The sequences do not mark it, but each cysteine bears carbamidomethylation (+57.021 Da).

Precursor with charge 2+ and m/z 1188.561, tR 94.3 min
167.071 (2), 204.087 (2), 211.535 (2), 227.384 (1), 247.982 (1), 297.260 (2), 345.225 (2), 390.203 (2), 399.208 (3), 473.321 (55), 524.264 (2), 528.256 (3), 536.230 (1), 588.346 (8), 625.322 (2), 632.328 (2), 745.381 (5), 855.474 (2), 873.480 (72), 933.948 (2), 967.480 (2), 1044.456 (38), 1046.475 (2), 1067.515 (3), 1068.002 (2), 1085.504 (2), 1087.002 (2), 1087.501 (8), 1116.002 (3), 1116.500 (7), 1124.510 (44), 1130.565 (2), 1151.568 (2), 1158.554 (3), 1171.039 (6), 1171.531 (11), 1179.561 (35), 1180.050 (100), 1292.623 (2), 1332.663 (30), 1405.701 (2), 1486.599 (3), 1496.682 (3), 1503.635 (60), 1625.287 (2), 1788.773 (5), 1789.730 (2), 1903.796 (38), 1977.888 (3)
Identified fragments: {"473.321": "y4+", "588.346": "y5+", "873.480": "y8+", "1332.663": "y12+", "1977.888": "y18+", "1067.515": "y19++", "399.208": "b3+", "528.256": "b4+", "1044.456": "b9+", "1503.635": "b13+", "1788.773": "b16+", "1903.796": "b17+", "1087.002": "b19++", "855.474": "y8-H2O+", "1486.599": "b13-NH3+", "1179.561": "precursor-H2O++", "1180.050": "precursor-NH3++"}
Proposed peptides:
1. NQREAAQMDMVNDGVEDLRGK 0.90
Bond coverage: 8 of 20
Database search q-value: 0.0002
Source protein: Glutathione S-transferase P 1 (Gstp1, P19157)
Residues: 83-103
Species: Mus musculus
Residues whose order the peaks leave open: N1-Q2, A5-D9, M10-D13, G14-E16, L18-R19, G20-K21

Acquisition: The sample under study is from Mus musculus. Digestion: trypsin. Instrument and fragmentation method: Q Exactive, HCD.